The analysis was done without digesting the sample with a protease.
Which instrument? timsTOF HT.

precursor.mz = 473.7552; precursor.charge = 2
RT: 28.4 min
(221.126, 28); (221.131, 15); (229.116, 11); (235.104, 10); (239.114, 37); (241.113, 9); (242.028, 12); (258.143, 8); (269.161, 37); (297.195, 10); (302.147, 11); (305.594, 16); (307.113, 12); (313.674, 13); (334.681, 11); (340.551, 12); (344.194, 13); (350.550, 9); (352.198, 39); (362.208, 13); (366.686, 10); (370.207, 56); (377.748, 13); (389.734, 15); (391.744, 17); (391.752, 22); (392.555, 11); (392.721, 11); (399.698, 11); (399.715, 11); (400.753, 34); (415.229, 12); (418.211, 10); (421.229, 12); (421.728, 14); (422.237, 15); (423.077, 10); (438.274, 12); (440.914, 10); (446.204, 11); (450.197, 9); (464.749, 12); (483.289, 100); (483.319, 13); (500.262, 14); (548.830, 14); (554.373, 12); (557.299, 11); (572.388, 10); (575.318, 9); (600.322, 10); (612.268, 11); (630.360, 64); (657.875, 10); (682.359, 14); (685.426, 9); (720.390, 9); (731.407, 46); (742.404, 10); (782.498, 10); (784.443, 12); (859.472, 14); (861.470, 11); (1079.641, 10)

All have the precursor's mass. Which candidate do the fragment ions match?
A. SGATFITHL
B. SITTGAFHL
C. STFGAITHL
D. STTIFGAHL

Result: A, SGATFITHL.

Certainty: 99%
Peak annotations: y2 = 269.161; int(TFI-H2O) = 344.194; y3-H2O = 352.198; int(TFI) = 362.208; y3 = 370.207; y7-H2O 2+ = 392.721; y8-H2O 2+ = 421.229; b5-H2O = 446.204; parent-H2O 2+ = 464.749; y4 = 483.289; y5 = 630.360; y6 = 731.407; y8 = 859.472